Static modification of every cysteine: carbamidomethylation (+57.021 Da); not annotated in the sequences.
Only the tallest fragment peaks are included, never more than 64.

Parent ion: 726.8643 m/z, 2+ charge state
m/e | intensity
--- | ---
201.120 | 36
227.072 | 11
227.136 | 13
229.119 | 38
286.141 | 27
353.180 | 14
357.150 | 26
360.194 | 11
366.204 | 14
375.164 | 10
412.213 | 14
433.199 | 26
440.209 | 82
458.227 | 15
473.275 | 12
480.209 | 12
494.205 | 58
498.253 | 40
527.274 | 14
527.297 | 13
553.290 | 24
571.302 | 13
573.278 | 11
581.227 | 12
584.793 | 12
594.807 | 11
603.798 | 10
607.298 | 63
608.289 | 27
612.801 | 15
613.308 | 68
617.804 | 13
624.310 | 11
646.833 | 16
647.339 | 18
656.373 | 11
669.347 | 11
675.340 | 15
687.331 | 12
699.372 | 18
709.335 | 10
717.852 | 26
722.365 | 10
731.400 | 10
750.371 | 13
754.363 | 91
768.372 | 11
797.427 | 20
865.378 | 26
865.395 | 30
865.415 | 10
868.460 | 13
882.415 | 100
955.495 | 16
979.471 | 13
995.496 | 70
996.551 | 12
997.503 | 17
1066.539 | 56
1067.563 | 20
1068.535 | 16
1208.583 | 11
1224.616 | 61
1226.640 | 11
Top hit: DIGTAIQFLHSHN
Confidence in the match: 0.99
Share of listed intensity explained: 60%
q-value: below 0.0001
Termini: one end was not made by the enzyme
Order not fixed by the main ion series: S11-N13
Fragment ions: 201.120: a2, 229.119: b2, 286.141: b3, 357.150: y3, 433.199: y7-NH3^2+, 440.209: b5-H2O, 458.227: b5, 494.205: y4, 498.253: y8^2+, 553.290: b6-H2O, 571.302: b6, 603.798: y11-H2O^2+, 607.298: y5, 612.801: y11^2+, 669.347: y12^2+, 699.372: b7, 717.852: parent-H2O^2+, 754.363: y6, 865.395: y7-NH3, 882.415: y7, 995.496: y8, 1066.539: y9, 1224.616: y11

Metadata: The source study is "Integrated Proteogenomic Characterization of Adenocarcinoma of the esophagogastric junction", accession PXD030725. The material is from Homo sapiens. Experimental condition: material: esophagogastric junction tissue. Enzymatic digestion was performed using trypsin. The measurements were made on autoflex.